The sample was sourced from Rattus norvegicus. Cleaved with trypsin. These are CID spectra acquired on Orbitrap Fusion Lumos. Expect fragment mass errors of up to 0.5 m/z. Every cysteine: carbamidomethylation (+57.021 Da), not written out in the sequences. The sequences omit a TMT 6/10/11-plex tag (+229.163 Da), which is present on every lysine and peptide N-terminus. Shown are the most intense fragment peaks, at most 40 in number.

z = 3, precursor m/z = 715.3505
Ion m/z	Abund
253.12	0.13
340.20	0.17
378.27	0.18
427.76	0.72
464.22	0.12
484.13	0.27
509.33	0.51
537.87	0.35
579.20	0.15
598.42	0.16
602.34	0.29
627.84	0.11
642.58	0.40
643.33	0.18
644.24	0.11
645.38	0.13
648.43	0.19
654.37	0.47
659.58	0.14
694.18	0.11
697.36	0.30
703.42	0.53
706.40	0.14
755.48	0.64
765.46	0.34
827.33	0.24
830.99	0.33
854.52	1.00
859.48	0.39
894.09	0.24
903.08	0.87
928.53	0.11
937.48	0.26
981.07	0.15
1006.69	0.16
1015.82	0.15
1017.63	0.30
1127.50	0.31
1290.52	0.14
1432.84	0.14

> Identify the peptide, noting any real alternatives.
1. TPTLIVYGDQDPMGSSSF, 99%

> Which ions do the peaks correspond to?
854.52 b6, 903.08 b15^2, 427.76 b6^2, 755.48 b5, 509.33 b7^2, 642.58 b4, 859.48 b14^2, 537.87 b8^2, 765.46 b12^2, 830.99 b13^2, 1127.50 y11, 1017.63 b7, 484.13 y5, 937.48 b16-18^2, 827.33 y8, 894.09 b15-18^2, 378.27 b5^2, 340.20 y3, 981.07 b17-18^2, 659.58 b10^2, 1290.52 y12, 1432.84 b11, 253.12 y2